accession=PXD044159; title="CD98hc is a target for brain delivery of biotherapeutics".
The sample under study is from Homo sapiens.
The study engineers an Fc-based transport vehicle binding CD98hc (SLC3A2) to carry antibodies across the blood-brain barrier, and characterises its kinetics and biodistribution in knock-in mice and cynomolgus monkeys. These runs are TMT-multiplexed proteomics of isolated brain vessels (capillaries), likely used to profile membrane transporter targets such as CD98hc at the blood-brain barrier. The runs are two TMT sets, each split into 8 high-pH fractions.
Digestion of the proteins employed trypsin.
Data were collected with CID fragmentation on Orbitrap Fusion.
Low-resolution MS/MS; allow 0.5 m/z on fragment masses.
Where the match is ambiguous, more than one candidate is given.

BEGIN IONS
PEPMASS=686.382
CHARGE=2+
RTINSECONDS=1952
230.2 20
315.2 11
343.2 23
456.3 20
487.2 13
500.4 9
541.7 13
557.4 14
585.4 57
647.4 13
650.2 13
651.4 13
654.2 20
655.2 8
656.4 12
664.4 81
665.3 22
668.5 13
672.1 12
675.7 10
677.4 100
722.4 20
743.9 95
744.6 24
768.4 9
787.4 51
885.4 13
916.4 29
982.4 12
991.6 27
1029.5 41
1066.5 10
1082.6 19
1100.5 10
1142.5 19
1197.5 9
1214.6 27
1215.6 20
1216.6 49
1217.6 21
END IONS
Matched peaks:
487.2: y5
650.2: y6
787.4: y7
916.4: y8
1029.5: y9
343.2: b1
456.3: b2
585.4: b3
722.4: b4
885.4: b5
500.4: b7++
1100.5: b8
1197.5: b9
1082.6: b8-H2O
315.2: a1
557.4: a3
677.4: p-H2O++
Sequence: (tmt)-LLEHYGGTPR, probability 99%
Monoisotopic mass: 1370.7509 Da | Share of listed intensity explained: 45% | Protein: Nidogen-2 (NID2, Q14112) | Location: 1026-1035 | Observed mass: 1370.749 Da | Cleavage: one end was not made by the enzyme | Order taken from the database: none